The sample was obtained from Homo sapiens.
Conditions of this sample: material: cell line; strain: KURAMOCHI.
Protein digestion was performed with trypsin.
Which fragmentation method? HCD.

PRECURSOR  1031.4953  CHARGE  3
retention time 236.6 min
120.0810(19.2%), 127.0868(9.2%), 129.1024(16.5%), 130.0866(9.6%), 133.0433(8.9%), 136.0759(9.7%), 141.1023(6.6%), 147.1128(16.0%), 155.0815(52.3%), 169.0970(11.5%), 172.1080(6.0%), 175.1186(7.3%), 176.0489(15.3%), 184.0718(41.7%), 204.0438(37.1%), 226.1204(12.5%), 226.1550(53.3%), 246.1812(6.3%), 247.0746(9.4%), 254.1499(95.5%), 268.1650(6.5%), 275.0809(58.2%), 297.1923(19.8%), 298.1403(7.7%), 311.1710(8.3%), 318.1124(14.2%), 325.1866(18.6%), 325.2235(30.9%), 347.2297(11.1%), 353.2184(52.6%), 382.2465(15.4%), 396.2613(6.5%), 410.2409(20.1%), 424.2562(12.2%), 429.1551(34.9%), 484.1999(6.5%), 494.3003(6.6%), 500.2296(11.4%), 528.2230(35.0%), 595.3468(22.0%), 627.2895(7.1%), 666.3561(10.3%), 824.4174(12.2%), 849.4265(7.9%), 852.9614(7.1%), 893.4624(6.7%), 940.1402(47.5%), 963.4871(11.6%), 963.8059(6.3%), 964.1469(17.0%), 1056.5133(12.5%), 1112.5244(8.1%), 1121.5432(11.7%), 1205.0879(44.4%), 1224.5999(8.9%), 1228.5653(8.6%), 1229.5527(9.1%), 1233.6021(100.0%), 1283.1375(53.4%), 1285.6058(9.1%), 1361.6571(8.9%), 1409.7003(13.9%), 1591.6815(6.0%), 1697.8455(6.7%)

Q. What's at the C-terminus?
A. Lysine [K].

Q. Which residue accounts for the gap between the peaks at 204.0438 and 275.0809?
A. The spacing comes out at 71.0371. That corresponds to alanine (A), residue mass 71.0371.

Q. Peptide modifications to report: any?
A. Yes, it has carbamylation on the N-terminus and carbamidomethylation on C1.

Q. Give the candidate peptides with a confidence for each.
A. [Carbamyl]-C[Carbamidomethyl]APGVVGPAEADIDFDIIRNDNDTFTVK, firm

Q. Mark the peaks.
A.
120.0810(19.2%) immonium F, 127.0868(9.2%) PG-28 internal, 129.1024(16.5%) y1-18, 130.0866(9.6%) y1-17, 133.0433(8.9%) immonium C(cam), 136.0759(9.7%) none, 141.1023(6.6%) AP-28 internal, 147.1128(16.0%) y1, 155.0815(52.3%) PG internal, 169.0970(11.5%) AP internal, 172.1080(6.0%) none, 175.1186(7.3%) none, 176.0489(15.3%) a1, 184.0718(41.7%) none, 204.0438(37.1%) b1, 226.1204(12.5%) APG internal, 226.1550(53.3%) none, 246.1812(6.3%) y2, 247.0746(9.4%) none, 254.1499(95.5%) PGV internal, 268.1650(6.5%) none, 275.0809(58.2%) b2, 297.1923(19.8%) none, 298.1403(7.7%) PAE internal, 311.1710(8.3%) none, 318.1124(14.2%) none, 325.1866(18.6%) APGV internal, 325.2235(30.9%) none, 347.2297(11.1%) y3, 353.2184(52.6%) PGVV internal, 382.2465(15.4%) none, 396.2613(6.5%) none, 410.2409(20.1%) PGVVG internal, 424.2562(12.2%) none, 429.1551(34.9%) b4, 484.1999(6.5%) none, 494.3003(6.6%) y4, 500.2296(11.4%) a5, 528.2230(35.0%) b5, 595.3468(22.0%) y5, 627.2895(7.1%) b6, 666.3561(10.3%) none, 824.4174(12.2%) y7, 849.4265(7.9%) y14(2+), 852.9614(7.1%) none, 893.4624(6.7%) none, 940.1402(47.5%) y26(3+), 963.4871(11.6%) y16(2+), 963.8059(6.3%) none, 964.1469(17.0%) none, 1056.5133(12.5%) y18(2+), 1112.5244(8.1%) y19-17(2+), 1121.5432(11.7%) none, 1205.0879(44.4%) y21(2+), 1224.5999(8.9%) y22-18(2+), 1228.5653(8.6%) none, 1229.5527(9.1%) none, 1233.6021(100.0%) y22(2+), 1283.1375(53.4%) y23(2+), 1285.6058(9.1%) none, 1361.6571(8.9%) none, 1409.7003(13.9%) y26(2+), 1591.6815(6.0%) none, 1697.8455(6.7%) y14